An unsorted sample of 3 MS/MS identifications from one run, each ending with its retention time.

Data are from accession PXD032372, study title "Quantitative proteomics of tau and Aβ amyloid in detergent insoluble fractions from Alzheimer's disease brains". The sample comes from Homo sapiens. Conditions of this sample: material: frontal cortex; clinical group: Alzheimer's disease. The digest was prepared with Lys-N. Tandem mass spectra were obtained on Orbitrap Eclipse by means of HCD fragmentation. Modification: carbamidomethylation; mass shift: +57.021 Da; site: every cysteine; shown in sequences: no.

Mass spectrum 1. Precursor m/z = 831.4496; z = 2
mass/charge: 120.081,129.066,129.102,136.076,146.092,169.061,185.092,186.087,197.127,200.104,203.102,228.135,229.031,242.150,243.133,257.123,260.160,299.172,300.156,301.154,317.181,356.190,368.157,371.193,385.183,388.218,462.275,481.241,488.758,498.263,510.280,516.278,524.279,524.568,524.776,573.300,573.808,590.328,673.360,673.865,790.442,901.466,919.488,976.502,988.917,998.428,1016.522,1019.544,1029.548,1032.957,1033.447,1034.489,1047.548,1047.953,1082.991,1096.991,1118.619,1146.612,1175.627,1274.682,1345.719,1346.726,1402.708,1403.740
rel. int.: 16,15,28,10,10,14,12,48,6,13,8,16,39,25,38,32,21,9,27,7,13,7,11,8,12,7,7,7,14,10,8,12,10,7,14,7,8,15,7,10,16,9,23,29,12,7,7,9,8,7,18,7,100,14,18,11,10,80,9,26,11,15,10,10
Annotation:
y2 +QL	260.160
y3 +G	317.181
y4 +A	388.218
y5 +Q	516.278
b4	462.275
b5 +Q	590.328
b7 +SL	790.442
b8 +E	919.488
b9 +G	976.502
b9 2+	488.758
b10 +A	1047.548
b10 2+	524.279
b11 +V	1146.612
b11 2+	573.808
b12 +Q	1274.682
b13 +A	1345.719
b13 2+	673.360
b14 +G	1402.708
y2-H2O	242.150
y2-NH3	243.133
y3-H2O	299.172
y3-NH3	300.156
y4-NH3	371.193
b5-NH3	573.300
b8-H2O	901.466
b10-H2O	1029.548
a11	1118.619
int GA	129.066
int GQ	186.087
int QA	200.104
int VQ	228.135
int QAG	257.123
int GAVQ	356.190
int QAGQ	385.183
immonium Y	136.076
b13 2+ 13C	673.865
b13 13C	1346.726
Interpretation: KGIYQSLEGAVQAGQL
ID confidence: 99%
RT (min): 83.7

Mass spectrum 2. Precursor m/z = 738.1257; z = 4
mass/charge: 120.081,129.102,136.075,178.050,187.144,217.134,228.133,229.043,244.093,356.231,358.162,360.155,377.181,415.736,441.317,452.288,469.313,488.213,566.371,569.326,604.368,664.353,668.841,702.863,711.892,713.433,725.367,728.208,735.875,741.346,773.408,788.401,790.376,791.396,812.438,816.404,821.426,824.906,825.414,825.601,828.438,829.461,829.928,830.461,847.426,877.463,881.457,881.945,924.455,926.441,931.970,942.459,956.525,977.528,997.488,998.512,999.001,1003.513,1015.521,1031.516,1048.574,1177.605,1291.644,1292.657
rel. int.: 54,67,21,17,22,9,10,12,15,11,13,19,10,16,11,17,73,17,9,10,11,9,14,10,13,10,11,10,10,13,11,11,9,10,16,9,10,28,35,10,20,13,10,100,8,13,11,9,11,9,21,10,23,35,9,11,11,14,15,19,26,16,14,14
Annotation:
y5	604.368
y7 +PE	830.461
y7 2+	415.736
y8 +F	977.528
y9 +A	1048.574
y10 +E	1177.605
y11 +N	1291.644
y12 2+ +L	702.863
y14 2+ +ED	824.906
y15 2+ +I	881.457
y16 2+ +T	931.970
y17 2+ +M	997.488
b3 +KNL	356.231
b4 +I	469.313
b5 +P	566.371
b6 +F	713.433
b8 +DQ	956.525
b14 2+	829.928
y1-H2O	129.102
y7-H2O	812.438
y14-NH3 2+	816.404
b4-NH3	452.288
b14-NH3 2+	821.426
b16-H2O 2+	942.459
a4	441.317
int NL	228.133
int DQ	244.093
int IED	358.162
int PFD	360.155
int PFDQ	488.213
int PETKL	569.326
immonium F	120.081
y14 2+ 13C	825.414
y11 13C	1292.657
Interpretation: KNLIPFDQMTIEDLNEAFPETKLDK
ID confidence: 99%
RT (min): 99.6

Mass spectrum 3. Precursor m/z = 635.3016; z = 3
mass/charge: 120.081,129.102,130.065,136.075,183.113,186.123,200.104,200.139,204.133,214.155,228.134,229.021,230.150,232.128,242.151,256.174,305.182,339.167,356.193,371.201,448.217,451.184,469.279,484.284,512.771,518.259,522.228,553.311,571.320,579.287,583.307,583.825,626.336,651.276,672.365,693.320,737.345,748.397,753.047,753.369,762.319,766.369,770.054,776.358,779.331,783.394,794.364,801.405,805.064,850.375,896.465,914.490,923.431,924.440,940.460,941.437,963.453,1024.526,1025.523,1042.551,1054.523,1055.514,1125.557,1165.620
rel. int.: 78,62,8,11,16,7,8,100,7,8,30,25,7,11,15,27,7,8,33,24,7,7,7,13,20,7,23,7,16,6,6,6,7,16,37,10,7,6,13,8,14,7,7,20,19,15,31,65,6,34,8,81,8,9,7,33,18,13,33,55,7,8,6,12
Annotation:
y2 +KG	204.133
y3 +T	305.182
y5 +GC	522.228
y6 +E	651.276
y7 +Q	779.331
y8 +A	850.375
y9 +L	963.453
b2 +KT	230.150
b5 +SDF	579.287
b6 +N	693.320
b7 +T	794.364
b8 +F	941.437
b9 +L	1054.523
b10 +A	1125.557
y2-H2O	186.123
y7-NH3	762.319
b7-H2O	776.358
b8-H2O	923.431
a7	766.369
int TSDF	451.184
immonium F	120.081
b8-H2O 13C	924.440
Interpretation: KTSDFNTFLAQEGCTKG
ID confidence: 99%
RT (min): 57.1